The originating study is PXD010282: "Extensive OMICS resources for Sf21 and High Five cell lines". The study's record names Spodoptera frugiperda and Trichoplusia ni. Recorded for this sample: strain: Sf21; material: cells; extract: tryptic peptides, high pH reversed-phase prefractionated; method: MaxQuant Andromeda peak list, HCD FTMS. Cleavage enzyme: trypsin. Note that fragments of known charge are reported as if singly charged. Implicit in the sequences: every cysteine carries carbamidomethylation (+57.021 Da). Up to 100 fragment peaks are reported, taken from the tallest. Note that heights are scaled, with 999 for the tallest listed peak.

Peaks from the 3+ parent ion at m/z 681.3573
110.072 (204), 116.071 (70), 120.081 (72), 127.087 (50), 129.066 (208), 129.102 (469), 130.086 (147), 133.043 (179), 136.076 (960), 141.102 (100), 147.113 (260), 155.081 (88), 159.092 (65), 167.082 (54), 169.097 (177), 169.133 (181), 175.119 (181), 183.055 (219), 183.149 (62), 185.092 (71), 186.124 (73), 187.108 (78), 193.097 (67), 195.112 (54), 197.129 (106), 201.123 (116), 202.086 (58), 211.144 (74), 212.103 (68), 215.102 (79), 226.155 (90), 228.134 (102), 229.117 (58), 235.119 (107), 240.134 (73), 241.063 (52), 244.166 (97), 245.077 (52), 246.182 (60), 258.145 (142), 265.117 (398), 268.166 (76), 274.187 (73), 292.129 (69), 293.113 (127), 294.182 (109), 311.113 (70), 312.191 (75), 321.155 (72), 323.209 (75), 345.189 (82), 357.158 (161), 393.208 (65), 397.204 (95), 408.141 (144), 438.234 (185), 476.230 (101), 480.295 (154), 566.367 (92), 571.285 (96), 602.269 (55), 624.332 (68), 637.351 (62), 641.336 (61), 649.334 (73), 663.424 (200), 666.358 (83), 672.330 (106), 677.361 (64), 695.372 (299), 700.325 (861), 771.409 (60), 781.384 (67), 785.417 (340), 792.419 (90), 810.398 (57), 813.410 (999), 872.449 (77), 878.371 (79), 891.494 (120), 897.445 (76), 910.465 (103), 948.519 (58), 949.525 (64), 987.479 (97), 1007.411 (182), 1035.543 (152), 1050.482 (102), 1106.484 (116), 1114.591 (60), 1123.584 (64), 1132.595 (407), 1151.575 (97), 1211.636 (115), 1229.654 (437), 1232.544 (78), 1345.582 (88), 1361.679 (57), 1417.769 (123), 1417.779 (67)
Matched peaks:
147.113	y1 +K
438.234	y3 +YQ
695.372	y6 +GTV
891.494	y8 +PV
948.519	y9 +G
1035.543	y10 +S
1132.595	y11 +P
1229.654	y12 +P
345.189	b3 +TSR
571.285	b5 +PE
700.325	b6 +E
813.410	b7 +L
910.465	b8 +P
1151.575	b11 +PSG
129.102	y1-H2O
130.086	y1-NH3
258.145	y2-NH3
677.361	y6-H2O
1114.591	y11-H2O
1211.636	y12-H2O
672.330	a6
785.417	a7
127.087	internal GP-CO
155.081	internal GP
167.082	internal PS-H2O
169.133	internal PV-CO
183.149	internal LP-CO
185.092	internal PS
195.112	internal PP
197.129	internal PV
201.123	internal TV
211.144	internal LP
292.129	internal YQ
136.076	imm(Y)
949.525	y9 M+1
Candidates:
  TSRPEELPPSGPVGTVYQK - 0.99
PTMs: none
Molecular formula: C90H144N24O30
Explained intensity: 54%
Bonds covered: 11 of 18
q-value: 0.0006
Neutral mass: 2041.050 Da